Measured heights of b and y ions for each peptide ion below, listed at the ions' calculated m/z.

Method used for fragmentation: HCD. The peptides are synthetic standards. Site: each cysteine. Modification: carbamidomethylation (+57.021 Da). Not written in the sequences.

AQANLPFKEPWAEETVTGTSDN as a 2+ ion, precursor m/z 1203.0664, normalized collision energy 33
133.061/42 (y1)
200.103/100 (b2)
248.088/39 (y2)
271.140/54 (b3)
335.120/52 (y3)
385.183/43 (b4)
436.167/25 (y4)
493.189/46 (y5)
498.267/90 (b5)
594.237/62 (y6)
832.376/93 (y15++)
999.526/74 (b9)

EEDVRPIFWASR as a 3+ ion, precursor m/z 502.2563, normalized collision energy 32
175.119/39 (y1)
259.092/5 (b2)
260.137/4 (y4++)
262.151/19 (y2)
333.188/90 (y3)
333.672/8 (y5++)
363.674/2 (b6++)
420.217/11 (b7++)
438.740/4 (y7++)
516.791/25 (y8++)
519.267/100 (y4)
566.325/61 (y9++)
586.790/2 (b9++)
622.309/4 (b10++)
623.838/52 (y10++)
629.289/1 (b5)
666.336/40 (y5)
688.359/18 (y11++)
726.342/1 (b6)
779.420/10 (y6)
839.426/4 (b7)
876.473/9 (y7)
986.494/4 (b8)

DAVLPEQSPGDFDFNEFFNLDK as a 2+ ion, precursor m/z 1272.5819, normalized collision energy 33
147.113/8 (y1)
187.071/57 (b2)
262.140/16 (y2)
286.140/100 (b3)
375.224/9 (y3)
399.224/8 (b4)
489.267/18 (y4)
496.277/1 (b5)
625.319/1 (b6)
636.335/19 (y5)
753.378/2 (b7)
783.404/19 (y6)
840.410/2 (b8)
852.881/12 (y14++)
896.397/2 (y15++)
912.446/9 (y7)
1026.489/12 (y8)
1073.474/7 (y18++)
1130.016/2 (y19++)
1173.557/22 (y9)
1288.584/11 (y10)
1435.653/14 (y11)
1550.680/4 (y12)
1607.701/6 (y13)
1704.754/37 (y14)
1791.786/10 (y15)

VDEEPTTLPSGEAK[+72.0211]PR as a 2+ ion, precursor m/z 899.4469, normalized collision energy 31
175.119/4 (y1)
215.103/13 (b2)
272.172/8 (y2)
344.145/10 (b3)
457.241/4 (y8++)
472.288/2 (y3)
473.188/5 (b4)
513.783/2 (y9++)
543.325/4 (y4)
564.306/1 (y10++)
570.241/1 (b5)
663.357/9 (y12++)
672.367/1 (y5)
727.878/1 (y13++)
729.389/3 (y6)
772.336/2 (b7)
816.421/4 (y7)
885.420/3 (b8)
913.474/100 (y8)
1026.558/14 (y9)
1127.605/8 (y10)
1228.653/3 (y11)
1325.706/25 (y12)
1454.749/1 (y13)
1526.722/1 (b14)
1698.818/1 (y15)

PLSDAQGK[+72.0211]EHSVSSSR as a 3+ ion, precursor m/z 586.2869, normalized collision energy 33
175.119/14 (y1)
211.144/28 (b2)
262.151/4 (y2)
298.176/7 (b3)
349.183/6 (y3)
380.191/9 (y7++)
413.203/8 (b4)
436.215/26 (y4)
444.712/2 (y8++)
484.240/2 (b5)
535.283/17 (y5)
544.770/5 (y9++)
568.273/2 (b10++)
573.281/29 (y10++)
612.299/2 (b6)
622.315/44 (y6)
637.310/8 (y11++)
669.320/1 (b7)
672.829/43 (y12++)
730.342/21 (y13++)
759.374/37 (y7)
773.858/100 (y14++)
830.400/33 (y15++)
869.436/1 (b8)
888.417/35 (y8)
1088.533/9 (y9)
1145.555/42 (y10)
1273.613/6 (y11)
1344.650/2 (y12)
1459.677/1 (y13)

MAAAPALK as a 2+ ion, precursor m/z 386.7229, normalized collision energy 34
147.113/69 (y1)
214.647/10 (y4++)
250.166/2 (y5++)
260.197/7 (y2)
274.122/30 (b3)
331.234/22 (y3)
345.159/31 (b4)
428.287/100 (y4)
442.212/4 (b5)
499.324/72 (y5)

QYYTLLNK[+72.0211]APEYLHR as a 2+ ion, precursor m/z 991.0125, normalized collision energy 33
175.119/100 (y1)
292.129/21 (b2)
312.178/33 (y2)
588.325/19 (y4)
814.421/94 (y6)
885.458/77 (y7)
1085.574/35 (y8)
1199.617/74 (y9)
1312.701/39 (y10)

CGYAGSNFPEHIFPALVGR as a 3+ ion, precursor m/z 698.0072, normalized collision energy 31
175.119/48 (y1)
218.059/100 (b2)
232.140/17 (y2)
306.695/3 (y6++)
380.229/1 (y7++)
381.123/87 (b3)
444.293/4 (y4)
452.160/13 (b4)
505.301/17 (y9++)
509.181/1 (b5)
515.330/1 (y5)
569.822/3 (y10++)
596.213/6 (b6)
610.743/6 (b11++)
612.383/69 (y6)
618.348/48 (y11++)
667.285/4 (b12++)
691.883/32 (y12++)
710.256/1 (b7)
748.904/10 (y13++)
759.451/57 (y7)
792.420/17 (y14++)
820.931/52 (y15++)
856.449/47 (y16++)
857.325/4 (b8)
872.535/28 (y8)
881.406/1 (b16++)
937.981/19 (y17++)
966.492/15 (y18++)
1009.594/16 (y9)
1138.637/9 (y10)
1220.479/1 (b11)
1235.690/53 (y11)
1711.891/1 (y16)

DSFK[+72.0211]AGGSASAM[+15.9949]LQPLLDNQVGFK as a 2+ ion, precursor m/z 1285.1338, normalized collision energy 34
147.113/7 (y1)
294.181/7 (y2)
350.135/5 (b3)
351.203/23 (y3)
450.271/17 (y4)
550.251/12 (b4)
578.330/6 (y5)
621.288/6 (b5)
678.309/4 (b6)
692.373/28 (y6)
807.400/25 (y7)
822.363/3 (b8)
893.400/3 (b9)
920.484/23 (y8)
1051.469/3 (b11)
1130.620/100 (y10)
1258.679/3 (y11)
1371.763/8 (y12)
1518.798/3 (y13)
1589.836/3 (y14)
1676.868/4 (y15)
1834.937/3 (y17)